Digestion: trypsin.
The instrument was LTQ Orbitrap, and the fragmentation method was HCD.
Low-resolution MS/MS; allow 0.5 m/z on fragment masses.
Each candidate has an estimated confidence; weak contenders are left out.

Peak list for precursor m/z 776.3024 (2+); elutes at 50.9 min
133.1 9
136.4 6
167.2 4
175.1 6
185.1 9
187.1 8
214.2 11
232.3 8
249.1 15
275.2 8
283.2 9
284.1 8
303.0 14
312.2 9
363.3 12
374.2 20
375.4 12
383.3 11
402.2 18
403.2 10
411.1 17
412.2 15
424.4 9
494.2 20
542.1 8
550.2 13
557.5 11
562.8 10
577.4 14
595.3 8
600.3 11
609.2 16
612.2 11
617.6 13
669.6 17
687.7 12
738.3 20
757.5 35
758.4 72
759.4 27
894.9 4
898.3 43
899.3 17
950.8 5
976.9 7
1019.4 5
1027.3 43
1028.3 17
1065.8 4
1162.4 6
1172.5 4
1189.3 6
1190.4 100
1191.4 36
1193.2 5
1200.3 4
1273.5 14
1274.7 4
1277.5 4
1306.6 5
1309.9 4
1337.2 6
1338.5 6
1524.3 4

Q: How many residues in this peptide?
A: 12 amino acid residues.

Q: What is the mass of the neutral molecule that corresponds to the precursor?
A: First m/z − 1.00728, then × 2: 1550.590 Da.

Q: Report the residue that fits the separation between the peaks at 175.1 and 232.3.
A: The spacing of 57.2 matches glycine (G), whose residue mass is 57.0.

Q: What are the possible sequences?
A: ITM[+15.9949]YEC[+57.0215]EDMMGR (confident, 99%)

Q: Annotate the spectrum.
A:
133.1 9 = ?
136.4 6 = ?
167.2 4 = ?
175.1 6 = y1
185.1 9 = ?
187.1 8 = a2
214.2 11 = ?
232.3 8 = y2
249.1 15 = ?
275.2 8 = ?
283.2 9 = ?
284.1 8 = ?
303.0 14 = ?
312.2 9 = ?
363.3 12 = y3
374.2 20 = ?
375.4 12 = ?
383.3 11 = ?
402.2 18 = ?
403.2 10 = ?
411.1 17 = ?
412.2 15 = ?
424.4 9 = ?
494.2 20 = y4
542.1 8 = ?
550.2 13 = ?
557.5 11 = ?
562.8 10 = ?
577.4 14 = ?
595.3 8 = ?
600.3 11 = ?
609.2 16 = y5
612.2 11 = ?
617.6 13 = ?
669.6 17 = y10²⁺
687.7 12 = ?
738.3 20 = y6
757.5 35 = ?
758.4 72 = ?
759.4 27 = ?
894.9 4 = ?
898.3 43 = y7
899.3 17 = y7 isotope
950.8 5 = ?
976.9 7 = ?
1019.4 5 = ?
1027.3 43 = y8
1028.3 17 = y8 isotope
1065.8 4 = ?
1162.4 6 = ?
1172.5 4 = ?
1189.3 6 = b9
1190.4 100 = y9
1191.4 36 = y9 isotope
1193.2 5 = ?
1200.3 4 = ?
1273.5 14 = ?
1274.7 4 = ?
1277.5 4 = ?
1306.6 5 = ?
1309.9 4 = ?
1337.2 6 = ?
1338.5 6 = ?
1524.3 4 = ?

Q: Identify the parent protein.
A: Beta-crystallin A2 (cryba2a, Q6IQU2), residues 108 to 119.